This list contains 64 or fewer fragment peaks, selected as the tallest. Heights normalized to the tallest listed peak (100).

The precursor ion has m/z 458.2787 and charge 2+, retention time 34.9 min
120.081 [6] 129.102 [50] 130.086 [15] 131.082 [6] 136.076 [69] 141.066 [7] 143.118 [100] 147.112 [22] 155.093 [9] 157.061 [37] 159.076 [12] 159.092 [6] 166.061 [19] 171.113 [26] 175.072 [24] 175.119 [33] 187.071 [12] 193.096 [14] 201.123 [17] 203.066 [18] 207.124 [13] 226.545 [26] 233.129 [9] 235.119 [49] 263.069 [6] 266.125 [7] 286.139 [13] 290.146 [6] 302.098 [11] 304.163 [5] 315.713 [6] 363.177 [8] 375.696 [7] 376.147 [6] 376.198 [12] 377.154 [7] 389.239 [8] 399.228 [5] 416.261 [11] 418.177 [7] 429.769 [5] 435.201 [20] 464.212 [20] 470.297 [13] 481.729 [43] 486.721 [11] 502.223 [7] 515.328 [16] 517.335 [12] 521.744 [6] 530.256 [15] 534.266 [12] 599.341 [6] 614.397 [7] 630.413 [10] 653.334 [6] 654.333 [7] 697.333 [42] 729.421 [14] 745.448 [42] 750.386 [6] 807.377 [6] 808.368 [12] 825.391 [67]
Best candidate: GLDIKIEK (high)
PTMs: none; Calculated mass: 914.5437 Da; Mass error: -0.9 ppm; Matched intensity: 29%; Cleavages seen: 6 of 7; Source protein: NADH:ubiquinone oxidoreductase, NADH-binding (51 kD) subunit (Ferpe_0861, H9UBT2); Location: 65-72; Taxon: Fervidobacterium pennivorans; Measured neutral mass: 914.543 Da
Fragment ions: y1-H2O (129.102), y1-NH3 (130.086), a2 (143.118), y1 (147.112), b2 (171.113), b3 (286.139), y5^2+ (315.713), y3 (389.239), b4 (399.228), y7^2+ (429.769), internal LDIK (470.297), y4 (517.335), y5 (630.413), y6 (745.448)

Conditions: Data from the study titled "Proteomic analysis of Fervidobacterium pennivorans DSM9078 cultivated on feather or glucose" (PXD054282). Origin (species): Fervidobacterium pennivorans DSM 9078. Sample details: strain: DSM 9078; genome: CP003260. Cleaved with trypsin. MS used: Orbitrap Exploris 480.